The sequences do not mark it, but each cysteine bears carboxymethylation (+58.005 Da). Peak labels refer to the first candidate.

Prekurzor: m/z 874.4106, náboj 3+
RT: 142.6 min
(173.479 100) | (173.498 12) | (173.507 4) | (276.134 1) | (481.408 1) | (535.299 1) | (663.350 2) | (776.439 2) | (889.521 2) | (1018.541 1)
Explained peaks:
535.299 → y4
663.350 → y5
776.439 → y6
889.521 → y7
Rank 1: SCFQPLFQFGDM(ox)QEIIQNFVR (0.60)
Precursor neutral mass: 2620.210 Da

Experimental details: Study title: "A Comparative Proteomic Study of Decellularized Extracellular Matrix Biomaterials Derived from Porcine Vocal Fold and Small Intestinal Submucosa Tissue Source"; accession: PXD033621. The biological source of the sample is Sus scrofa. Sample details: material: vocal fold; treatment: decellularized. The proteins underwent trypsin digestion. The mass spectrometer used for acquisition was Orbitrap Fusion.